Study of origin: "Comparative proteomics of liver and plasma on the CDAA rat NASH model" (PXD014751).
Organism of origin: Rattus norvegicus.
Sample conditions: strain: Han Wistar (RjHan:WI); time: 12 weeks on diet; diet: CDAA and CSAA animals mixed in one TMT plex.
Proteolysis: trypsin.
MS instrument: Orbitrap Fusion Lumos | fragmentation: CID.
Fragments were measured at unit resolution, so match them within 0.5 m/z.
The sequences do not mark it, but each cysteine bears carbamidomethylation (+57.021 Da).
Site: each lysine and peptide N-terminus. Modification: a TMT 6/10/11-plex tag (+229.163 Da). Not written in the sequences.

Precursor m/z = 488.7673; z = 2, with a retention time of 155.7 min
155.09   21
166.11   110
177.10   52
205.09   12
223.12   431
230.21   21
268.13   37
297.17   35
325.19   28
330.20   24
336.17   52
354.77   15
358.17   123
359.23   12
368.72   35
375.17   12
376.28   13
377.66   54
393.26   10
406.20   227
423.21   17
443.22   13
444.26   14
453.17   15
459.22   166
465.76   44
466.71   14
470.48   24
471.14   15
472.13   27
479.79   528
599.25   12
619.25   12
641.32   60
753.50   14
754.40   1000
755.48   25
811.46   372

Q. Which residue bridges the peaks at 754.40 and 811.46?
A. Gap: 57.06 | Match: glycine (G) | Residue mass: 57.02

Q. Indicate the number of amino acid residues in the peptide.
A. Peptide length = 7 residues.

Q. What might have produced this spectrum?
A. QEPGLGF
Chance of being right: 99%

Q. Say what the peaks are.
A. 166.11 -> y1+; 223.12 -> y2+; 330.20 -> a1+; 336.17 -> y3+; 358.17 -> b1+; 359.23 -> b1+ isotope; 459.22 -> a2+; 479.79 -> prec-H2O++; 641.32 -> b4+; 754.40 -> b5+; 755.48 -> b5+ isotope; 811.46 -> b6+

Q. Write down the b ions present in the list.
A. b1, b4, b5 and b6.

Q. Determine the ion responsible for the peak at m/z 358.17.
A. That's b1+ at m/z 358.17, in other words the first residue (Q), charge 1+.

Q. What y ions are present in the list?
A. y1, y2 and y3.

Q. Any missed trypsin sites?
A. The peptide contains none.